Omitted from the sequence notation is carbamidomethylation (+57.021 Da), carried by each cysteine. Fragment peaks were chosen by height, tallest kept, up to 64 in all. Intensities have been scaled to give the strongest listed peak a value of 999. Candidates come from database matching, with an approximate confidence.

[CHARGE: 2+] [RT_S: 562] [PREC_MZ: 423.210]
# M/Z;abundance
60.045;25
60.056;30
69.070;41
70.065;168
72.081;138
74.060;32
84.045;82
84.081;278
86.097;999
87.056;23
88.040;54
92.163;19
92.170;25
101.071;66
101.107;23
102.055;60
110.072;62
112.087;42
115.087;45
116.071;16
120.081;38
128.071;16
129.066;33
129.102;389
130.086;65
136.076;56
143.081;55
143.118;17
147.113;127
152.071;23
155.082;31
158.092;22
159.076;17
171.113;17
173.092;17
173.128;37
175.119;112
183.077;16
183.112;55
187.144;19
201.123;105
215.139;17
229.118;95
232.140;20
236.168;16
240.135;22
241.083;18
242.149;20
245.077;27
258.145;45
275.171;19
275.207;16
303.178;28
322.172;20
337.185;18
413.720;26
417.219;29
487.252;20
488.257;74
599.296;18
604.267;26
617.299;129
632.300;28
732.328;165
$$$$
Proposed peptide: IDEANQR
Chance of being right: 99%
Also possible: none
PTMs: none
Intensity explained: 48%
Bond coverage: 6 of 6
From protein: Synaptosomal-associated protein 25 (Snap25, P60879)
Position in protein: 192-198
Organism: Mus musculus
Precursor neutral mass: 844.405 Da
Order not fixed by the main ion series: none
Fragment assignments: 84.045 Imm-E-H2O | 86.097 Imm-L/I | 87.056 Imm-N | 88.040 Imm-D | 101.071 Imm-Q | 102.055 Imm-E | 112.087 Imm-R-NH3 | 158.092 y1-NH3 | 175.119 y1 | 201.123 a2 | 229.118 b2 | 245.077 int DE | 303.178 y2 | 417.219 y3 | 488.257 y4 | 617.299 y5 | 732.328 y6

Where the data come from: The sample is from Mus musculus. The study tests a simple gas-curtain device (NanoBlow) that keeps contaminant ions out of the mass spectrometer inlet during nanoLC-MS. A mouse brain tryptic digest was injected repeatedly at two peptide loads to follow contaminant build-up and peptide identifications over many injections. The digesting enzyme was trypsin. MS instrument: Q Exactive | fragmentation: HCD.